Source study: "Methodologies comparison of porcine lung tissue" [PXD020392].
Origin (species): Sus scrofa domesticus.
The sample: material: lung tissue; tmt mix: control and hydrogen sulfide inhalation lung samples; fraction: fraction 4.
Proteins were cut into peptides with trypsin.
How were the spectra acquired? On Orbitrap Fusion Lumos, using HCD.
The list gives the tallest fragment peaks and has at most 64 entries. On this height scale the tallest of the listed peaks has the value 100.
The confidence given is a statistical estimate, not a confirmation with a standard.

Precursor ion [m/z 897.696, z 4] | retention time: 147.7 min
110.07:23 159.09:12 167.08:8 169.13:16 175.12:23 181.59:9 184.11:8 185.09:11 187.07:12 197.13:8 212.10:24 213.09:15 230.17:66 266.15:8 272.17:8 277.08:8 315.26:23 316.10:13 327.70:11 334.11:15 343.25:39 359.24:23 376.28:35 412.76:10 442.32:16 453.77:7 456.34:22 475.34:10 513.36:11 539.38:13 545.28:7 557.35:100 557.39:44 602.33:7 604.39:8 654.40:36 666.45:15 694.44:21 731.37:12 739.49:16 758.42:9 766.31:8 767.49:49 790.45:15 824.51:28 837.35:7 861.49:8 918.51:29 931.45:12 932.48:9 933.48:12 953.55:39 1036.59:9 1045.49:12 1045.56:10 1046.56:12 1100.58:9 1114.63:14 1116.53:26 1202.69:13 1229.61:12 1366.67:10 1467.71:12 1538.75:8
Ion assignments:
mz,ion
110.07,H immonium
159.09,W immonium
167.08,internal-PS-H2O
175.12,y1
185.09,internal-PS
187.07,internal-GE
213.09,internal-DP
230.17,intact tag
277.08,internal-EM[+15.9949]
315.26,a1
316.10,internal-GEM[+15.9949]-H2O
334.11,internal-GEM[+15.9949]
343.25,b1
359.24,y3
442.32,b2
557.35,b3
602.33,y5
654.40,b4
731.37,y6
739.49,a5
766.31,internal-PSWEEH
767.49,b5
824.51,b6
931.45,y8
953.55,b7
1036.59,b8-CH4SO
1045.49,y9
1100.58,b8
1116.53,y10
1229.61,y11
1366.67,y12
1467.71,y13
1538.75,y14
Proposed sequence: [+229.1629]-LVDPLGEM[+15.9949]LAPSWEEHATHLANAEEQDLAR
ID confidence: 99%
Formula: C153[13C]4H244N41[15N]O52S
Monoisotopic mass: 3586.7565 Da
Bond coverage: 19 of 29
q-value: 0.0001
Measured neutral mass: 3586.755 Da
Order taken from the database: L9-H16, A23-E24, Q26-D27, L28-A29